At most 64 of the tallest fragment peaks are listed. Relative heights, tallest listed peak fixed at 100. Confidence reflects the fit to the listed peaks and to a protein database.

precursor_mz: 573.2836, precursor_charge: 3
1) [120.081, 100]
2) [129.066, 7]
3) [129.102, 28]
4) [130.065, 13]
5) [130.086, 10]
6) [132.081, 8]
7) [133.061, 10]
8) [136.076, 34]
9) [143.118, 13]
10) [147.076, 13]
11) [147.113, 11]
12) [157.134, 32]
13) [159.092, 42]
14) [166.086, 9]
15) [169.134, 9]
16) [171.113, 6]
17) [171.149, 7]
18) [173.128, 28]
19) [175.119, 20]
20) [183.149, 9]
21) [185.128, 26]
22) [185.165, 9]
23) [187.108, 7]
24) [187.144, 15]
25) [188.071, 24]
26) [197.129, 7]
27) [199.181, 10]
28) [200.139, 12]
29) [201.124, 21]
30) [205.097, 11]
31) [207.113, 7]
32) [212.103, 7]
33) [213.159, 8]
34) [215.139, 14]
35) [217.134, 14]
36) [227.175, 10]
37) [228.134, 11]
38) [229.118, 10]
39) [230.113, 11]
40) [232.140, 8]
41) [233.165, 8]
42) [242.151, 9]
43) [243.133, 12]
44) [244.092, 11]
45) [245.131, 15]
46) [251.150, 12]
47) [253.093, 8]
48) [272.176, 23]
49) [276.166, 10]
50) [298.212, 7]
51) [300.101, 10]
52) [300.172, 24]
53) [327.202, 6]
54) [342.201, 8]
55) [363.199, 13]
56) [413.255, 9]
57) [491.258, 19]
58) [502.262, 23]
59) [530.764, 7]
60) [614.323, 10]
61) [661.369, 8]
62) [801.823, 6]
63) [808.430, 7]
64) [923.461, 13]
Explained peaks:
175.119: y1
276.166: y2
363.199: y3
491.258: y4
661.369: y6
808.430: y7
923.461: y8
530.764: y9²⁺
300.101: b3-H2O
120.081: F immonium
Peptide matches:
1) EGMNILHDFGIQSTR (95%)
Chemical formula: C73H116N22O24S
Calculated monoisotopic mass: 1716.8254 Da
Precursor error: +2.1 ppm
Intensity explained: 22%
Bonds covered: 8 of 14
Protein match: Glucose-6-phosphatase catalytic subunit 1 (G6pc1, P35576)
Location: 3-17
Protein's organism: Mus musculus
Neutral mass: 1716.829 Da
Cleavage: one end was not made by the enzyme
Order not fixed by the main ion series: E1-L6, G10-I11

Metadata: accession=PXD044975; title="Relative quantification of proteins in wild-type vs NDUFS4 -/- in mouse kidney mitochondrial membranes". Biological source: Mus musculus. The sample: material: kidney mitochondrial membranes; genotype: Ndufs4 knockout (-/-); health: Leigh syndrome model; time: age 4-5 weeks. The digesting enzyme was trypsin. MS/MS on Q Exactive HF, fragmentation by HCD.